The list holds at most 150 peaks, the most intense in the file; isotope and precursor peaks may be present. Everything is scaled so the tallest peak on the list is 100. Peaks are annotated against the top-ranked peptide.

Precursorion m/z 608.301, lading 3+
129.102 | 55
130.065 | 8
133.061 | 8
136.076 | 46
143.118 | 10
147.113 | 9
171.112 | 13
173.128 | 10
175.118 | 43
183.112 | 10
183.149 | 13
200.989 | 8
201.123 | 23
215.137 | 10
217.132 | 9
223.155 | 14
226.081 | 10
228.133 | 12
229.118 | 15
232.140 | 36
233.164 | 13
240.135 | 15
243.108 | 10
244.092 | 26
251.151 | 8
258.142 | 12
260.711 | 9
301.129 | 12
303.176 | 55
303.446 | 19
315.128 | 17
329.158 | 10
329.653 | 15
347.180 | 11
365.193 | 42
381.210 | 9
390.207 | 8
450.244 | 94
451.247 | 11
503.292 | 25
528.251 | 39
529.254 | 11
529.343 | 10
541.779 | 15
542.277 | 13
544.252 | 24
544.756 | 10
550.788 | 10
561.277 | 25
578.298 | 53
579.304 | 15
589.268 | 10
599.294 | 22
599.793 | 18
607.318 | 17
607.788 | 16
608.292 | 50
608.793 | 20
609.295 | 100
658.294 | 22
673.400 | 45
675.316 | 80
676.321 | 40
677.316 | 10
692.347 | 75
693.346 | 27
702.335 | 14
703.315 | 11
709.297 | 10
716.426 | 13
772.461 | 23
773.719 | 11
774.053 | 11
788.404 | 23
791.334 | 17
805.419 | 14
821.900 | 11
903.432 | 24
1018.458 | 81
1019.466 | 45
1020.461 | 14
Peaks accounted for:
y(1) +R 175.118
y(2) +G 232.140
y(3) +A 303.176
y(4) +F 450.244
y(5) +Q 578.298
y(6) +N 692.347
y(7) +L 805.419
b(2) +NL 228.133
b(3) +H 365.193
b(4) +Y 528.251
b(5) +F 675.316
b(6) +I 788.404
b(7) +D 903.432
b(8) +D 1018.458
y(5)-NH3 561.277
b(3)-H2O 347.180
b(5)-NH3 658.294
b(5)-H2O^2 329.158
b(5)-NH3^2 329.653
internal-ID-CO 201.123
internal-LH-CO 223.155
internal-ID 229.118
internal-NQ 243.108
internal-LH 251.151
internal-HY 301.129
imm. Y 136.076
y(4) 13C 451.247
b(4) 13C 529.254
y(5) 13C 579.304
b(5) 13C 676.321
y(6) 13C 693.346
b(8) 13C 1019.466
b(8) 13C2 1020.461
Hits: {"NLHYFIDDLNQFAGR": 0.99}
Mods: none | Elemental formula: C83H119N23O24 | Cleavages seen: 13 of 14 | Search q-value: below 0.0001 | Taxon: Bacillus atrophaeus | Measured neutral mass: 1821.881 Da | Order not fixed by the main ion series: N1-L2

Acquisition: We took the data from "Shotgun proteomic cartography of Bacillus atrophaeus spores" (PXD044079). The sample was prepared from Bacillus atrophaeus ATCC 9372. Recorded for this sample: strain: ATCC 9372; material: spores; extract: SDS-PAGE single band, trypsin digest. Cleaved with trypsin. Acquired on Q Exactive HF.